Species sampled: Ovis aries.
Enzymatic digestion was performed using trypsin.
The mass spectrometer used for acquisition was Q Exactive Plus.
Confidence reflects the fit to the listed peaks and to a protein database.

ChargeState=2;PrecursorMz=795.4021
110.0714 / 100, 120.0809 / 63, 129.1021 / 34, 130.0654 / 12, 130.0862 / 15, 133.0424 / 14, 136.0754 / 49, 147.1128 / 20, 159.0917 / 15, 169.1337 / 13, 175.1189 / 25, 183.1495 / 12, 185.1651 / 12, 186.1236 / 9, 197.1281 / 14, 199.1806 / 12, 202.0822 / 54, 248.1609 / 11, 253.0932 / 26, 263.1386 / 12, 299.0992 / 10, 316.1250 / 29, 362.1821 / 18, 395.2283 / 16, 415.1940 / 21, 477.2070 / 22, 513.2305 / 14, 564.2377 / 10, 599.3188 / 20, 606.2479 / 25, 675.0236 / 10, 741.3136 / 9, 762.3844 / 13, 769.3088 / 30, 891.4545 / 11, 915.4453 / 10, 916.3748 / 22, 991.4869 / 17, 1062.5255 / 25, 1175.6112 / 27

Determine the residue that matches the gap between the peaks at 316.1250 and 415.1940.
Gap: 99.0690 | Match: valine (V) | Residue mass: 99.0684

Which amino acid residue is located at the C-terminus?
K (lysine).

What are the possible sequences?
NSNVLATQYGFFTK
Confidence: very high, 99%

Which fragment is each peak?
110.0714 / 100 ?, 120.0809 / 63 imm F, 129.1021 / 34 y1-H2O, 130.0654 / 12 ?, 130.0862 / 15 y1-NH3, 133.0424 / 14 ?, 136.0754 / 49 imm Y, 147.1128 / 20 y1, 159.0917 / 15 ?, 169.1337 / 13 ?, 175.1189 / 25 ?, 183.1495 / 12 ?, 185.1651 / 12 ?, 186.1236 / 9 ?, 197.1281 / 14 ?, 199.1806 / 12 ?, 202.0822 / 54 b2, 248.1609 / 11 y2, 253.0932 / 26 ?, 263.1386 / 12 ?, 299.0992 / 10 b3-NH3, 316.1250 / 29 b3, 362.1821 / 18 ?, 395.2283 / 16 y3, 415.1940 / 21 b4, 477.2070 / 22 ?, 513.2305 / 14 ?, 564.2377 / 10 ?, 599.3188 / 20 b6, 606.2479 / 25 ?, 675.0236 / 10 ?, 741.3136 / 9 ?, 762.3844 / 13 y6, 769.3088 / 30 ?, 891.4545 / 11 ?, 915.4453 / 10 ?, 916.3748 / 22 ?, 991.4869 / 17 b9, 1062.5255 / 25 y9, 1175.6112 / 27 y10

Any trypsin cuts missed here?
It has none.